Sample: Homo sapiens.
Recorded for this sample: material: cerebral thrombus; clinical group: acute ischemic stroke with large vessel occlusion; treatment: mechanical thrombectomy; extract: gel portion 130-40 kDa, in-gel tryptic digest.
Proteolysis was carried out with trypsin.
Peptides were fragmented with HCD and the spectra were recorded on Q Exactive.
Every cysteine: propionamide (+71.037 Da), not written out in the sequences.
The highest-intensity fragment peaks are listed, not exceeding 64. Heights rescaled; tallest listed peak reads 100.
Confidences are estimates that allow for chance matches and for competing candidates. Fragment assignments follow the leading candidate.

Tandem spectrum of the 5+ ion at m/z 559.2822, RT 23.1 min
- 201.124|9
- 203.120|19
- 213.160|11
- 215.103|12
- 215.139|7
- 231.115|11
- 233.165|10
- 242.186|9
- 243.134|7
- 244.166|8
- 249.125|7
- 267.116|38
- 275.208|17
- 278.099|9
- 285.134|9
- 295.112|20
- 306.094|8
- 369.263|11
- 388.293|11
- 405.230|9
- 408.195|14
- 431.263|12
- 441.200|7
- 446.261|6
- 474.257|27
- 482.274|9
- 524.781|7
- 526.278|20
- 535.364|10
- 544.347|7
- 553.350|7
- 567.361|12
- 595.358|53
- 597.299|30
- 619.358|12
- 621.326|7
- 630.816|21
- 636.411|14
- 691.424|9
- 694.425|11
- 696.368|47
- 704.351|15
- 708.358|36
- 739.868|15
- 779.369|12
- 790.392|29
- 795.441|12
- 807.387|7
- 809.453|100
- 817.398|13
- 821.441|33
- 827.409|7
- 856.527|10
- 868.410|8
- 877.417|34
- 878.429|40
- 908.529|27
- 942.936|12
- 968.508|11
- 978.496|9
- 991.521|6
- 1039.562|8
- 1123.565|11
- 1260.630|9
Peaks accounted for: {"y2+": 275.208, "y3+": 388.293, "y4+": 535.364, "y5+": 636.411, "y9+": 1123.565, "y10+": 1260.630, "y10++": 630.816, "y11++": 704.351, "y12++": 739.868, "y13++": 790.392, "y14++": 877.417, "y15++": 942.936, "b2+": 213.160, "b3+": 369.263, "b5+": 595.358, "b6+": 694.425, "b7+": 809.453, "b7++": 405.230, "b8+": 908.529, "b9+": 1039.562, "y8-NH3+": 991.521, "y14-H2O++": 868.410, "a5+": 567.361, "internal VM-CO": 203.120, "internal VD": 215.103, "internal VM": 231.115, "internal LK": 242.186, "internal TF": 249.125, "internal MC-CO": 278.099, "internal FH": 285.134, "internal MC": 306.094, "internal PEVD": 441.200, "internal VRPE": 482.274}
Peptide matches: {"LVRPEVDVMCTAFHDNEETFLKK": "high, 99%"}
Error: +2.6 ppm
Share of listed intensity explained: 53%
Cleavages seen: 16 of 22
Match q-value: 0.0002
From protein: Albumin (ALB, P02768)
Observed mass: 2791.375 Da